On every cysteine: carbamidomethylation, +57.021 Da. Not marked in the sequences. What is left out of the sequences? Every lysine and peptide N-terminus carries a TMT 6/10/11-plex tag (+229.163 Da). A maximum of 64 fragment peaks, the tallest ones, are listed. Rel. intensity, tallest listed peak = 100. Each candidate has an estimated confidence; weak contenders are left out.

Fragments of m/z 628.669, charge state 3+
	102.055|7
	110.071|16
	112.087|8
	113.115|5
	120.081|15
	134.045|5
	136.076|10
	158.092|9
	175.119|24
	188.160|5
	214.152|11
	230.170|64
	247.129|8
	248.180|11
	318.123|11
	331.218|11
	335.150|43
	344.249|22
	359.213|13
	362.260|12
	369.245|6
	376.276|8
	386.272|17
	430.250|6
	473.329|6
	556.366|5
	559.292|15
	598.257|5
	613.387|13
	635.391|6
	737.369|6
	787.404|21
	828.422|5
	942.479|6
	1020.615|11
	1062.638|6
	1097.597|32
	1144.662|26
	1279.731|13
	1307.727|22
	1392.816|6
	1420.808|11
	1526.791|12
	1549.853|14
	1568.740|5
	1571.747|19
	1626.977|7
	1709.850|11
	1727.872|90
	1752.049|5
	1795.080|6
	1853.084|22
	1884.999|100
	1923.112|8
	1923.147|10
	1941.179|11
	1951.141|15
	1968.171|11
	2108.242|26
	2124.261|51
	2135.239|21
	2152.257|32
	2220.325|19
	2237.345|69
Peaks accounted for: 175.119 -> y1 +R; 335.150 -> y2 +C; 1097.597 -> y6; 359.213 -> b1 +E; 430.250 -> b2 +A; 559.292 -> b3 +E; 787.404 -> b5 +LD; 1144.662 -> b6 +K; 1307.727 -> b7 +Y; 1420.808 -> b8 +L; 1549.853 -> b9 +E; 158.092 -> y1-NH3; 318.123 -> y2-NH3; 331.218 -> a1; 1279.731 -> a7; 1392.816 -> a8; 102.055 -> imm E; 112.087 -> imm R-NH3; 136.076 -> imm Y; 230.170 -> tag ion
Likeliest peptide: EAELDKYLECR
Probability correct: 99%
Modified residues: only the fixed ones
Chemical formula: C76[13C]8H136N18[15N]2O26S
Cleavages seen: 9 of 10
Species: Homo sapiens
Order taken from the database: L4-D5

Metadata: The sample is from Homo sapiens. Recorded for this sample: material: esophageal biopsy; multiplexed: Barrett's esophagus, paired adjacent normal and non-Barrett's control biopsies. The proteins had been digested by trypsin. Acquisition instrument: Q Exactive HF-X. Fragment peaks have been charge-reduced to 1+ wherever their charge could be determined.